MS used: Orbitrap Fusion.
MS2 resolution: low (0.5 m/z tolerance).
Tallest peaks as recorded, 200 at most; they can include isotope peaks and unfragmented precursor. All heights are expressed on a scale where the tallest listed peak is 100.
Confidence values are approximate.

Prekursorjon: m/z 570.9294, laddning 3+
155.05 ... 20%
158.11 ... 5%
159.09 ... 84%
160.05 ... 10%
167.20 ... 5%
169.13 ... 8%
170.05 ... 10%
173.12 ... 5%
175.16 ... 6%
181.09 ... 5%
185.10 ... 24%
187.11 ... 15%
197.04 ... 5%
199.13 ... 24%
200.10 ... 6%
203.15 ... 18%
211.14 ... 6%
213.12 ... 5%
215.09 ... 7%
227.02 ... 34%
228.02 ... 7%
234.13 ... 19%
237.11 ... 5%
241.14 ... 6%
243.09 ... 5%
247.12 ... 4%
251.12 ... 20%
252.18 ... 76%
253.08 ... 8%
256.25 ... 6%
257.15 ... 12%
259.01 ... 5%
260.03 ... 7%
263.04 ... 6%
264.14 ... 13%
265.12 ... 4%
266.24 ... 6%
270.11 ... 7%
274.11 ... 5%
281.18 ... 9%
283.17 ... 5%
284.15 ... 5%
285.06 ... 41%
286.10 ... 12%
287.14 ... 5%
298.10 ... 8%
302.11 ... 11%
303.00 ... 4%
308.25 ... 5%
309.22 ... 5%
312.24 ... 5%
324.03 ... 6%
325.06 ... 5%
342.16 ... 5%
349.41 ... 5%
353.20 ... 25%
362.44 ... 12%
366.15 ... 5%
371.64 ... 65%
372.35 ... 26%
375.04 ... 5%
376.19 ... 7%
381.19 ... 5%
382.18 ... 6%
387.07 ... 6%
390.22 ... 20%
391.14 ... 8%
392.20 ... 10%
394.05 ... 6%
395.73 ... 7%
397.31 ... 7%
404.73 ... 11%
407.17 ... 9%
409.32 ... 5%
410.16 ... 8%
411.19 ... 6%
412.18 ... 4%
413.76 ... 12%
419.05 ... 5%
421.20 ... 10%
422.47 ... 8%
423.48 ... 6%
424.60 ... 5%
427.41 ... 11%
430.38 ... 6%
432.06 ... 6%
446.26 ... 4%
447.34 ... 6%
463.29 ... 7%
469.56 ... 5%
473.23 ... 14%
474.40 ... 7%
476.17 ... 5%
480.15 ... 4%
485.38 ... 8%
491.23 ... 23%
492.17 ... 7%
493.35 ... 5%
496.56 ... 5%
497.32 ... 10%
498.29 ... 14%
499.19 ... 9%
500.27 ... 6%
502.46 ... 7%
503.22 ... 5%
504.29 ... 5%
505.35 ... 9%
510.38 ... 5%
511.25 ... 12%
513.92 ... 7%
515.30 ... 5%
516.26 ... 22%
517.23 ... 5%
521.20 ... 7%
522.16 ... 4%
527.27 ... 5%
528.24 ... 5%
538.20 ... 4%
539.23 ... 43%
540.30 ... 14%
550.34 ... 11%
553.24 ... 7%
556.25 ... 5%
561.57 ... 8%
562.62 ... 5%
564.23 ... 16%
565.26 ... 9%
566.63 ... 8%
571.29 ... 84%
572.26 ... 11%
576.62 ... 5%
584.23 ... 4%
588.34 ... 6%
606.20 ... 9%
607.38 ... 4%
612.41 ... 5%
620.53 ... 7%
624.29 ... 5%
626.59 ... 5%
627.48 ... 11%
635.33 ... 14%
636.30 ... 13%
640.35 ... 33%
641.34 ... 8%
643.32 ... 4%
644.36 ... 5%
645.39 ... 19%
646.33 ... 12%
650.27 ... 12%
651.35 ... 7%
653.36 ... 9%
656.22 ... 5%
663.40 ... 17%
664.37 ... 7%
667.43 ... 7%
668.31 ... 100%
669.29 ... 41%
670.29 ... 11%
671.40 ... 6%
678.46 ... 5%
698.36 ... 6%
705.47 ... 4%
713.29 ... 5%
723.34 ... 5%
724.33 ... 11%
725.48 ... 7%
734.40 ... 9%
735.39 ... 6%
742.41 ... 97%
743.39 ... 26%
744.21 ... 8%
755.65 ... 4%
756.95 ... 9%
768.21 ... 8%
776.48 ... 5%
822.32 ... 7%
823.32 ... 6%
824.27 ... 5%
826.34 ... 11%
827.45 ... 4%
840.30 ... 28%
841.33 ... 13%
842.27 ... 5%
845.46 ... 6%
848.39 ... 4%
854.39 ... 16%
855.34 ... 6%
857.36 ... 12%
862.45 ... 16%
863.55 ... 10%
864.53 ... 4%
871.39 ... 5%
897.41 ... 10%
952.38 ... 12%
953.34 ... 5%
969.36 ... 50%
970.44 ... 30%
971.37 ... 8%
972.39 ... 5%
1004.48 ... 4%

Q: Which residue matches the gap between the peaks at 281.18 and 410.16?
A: The separation is 128.98, consistent with glutamate (E) at residue mass 129.04.

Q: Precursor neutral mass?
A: Multiplying (m/z − 1.00728) by 3 gives a neutral mass of 1709.766 Da.

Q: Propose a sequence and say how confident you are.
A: NR[+10.0083]EEEWDPEYTPK[+8.0142]
Chance of being right: 0.99

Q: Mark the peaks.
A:
ion	m/z
y1 +K[+8.0142]	155.05
y2 +P	252.18
y3 +T	353.20
y4 +Y	516.26
y5 +E	645.39
y6 +P	742.41
y6^2+	371.64
y7 +D	857.36
b2 +NR[+10.0083]	281.18
b3 +E	410.16
b4 +E	539.23
b5 +E	668.31
b6 +W	854.39
b7 +D	969.36
b7^2+	485.38
y2-H2O	234.13
y4-H2O	498.29
b2-NH3	264.14
b3-H2O	392.20
b5-H2O	650.27
a4	511.25
immonium W	159.09
y4 M+1	517.23
b4 M+1	540.30
b5 M+1	669.29
y6 M+1	743.39
b6 M+1	855.34
b7 M+1	970.44

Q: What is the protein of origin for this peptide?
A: Thyroid hormone receptor-associated protein 3 (THRAP3, Q9Y2W1), residues 864 to 876.

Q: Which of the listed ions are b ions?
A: b2, b3, b4, b5, b6 and b7.

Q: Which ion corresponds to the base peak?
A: m/z 668.31: b5, the first 5 residues (NREEE), charge 1+.

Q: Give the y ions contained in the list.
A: y1, y2, y3, y4, y5, y6 and y7.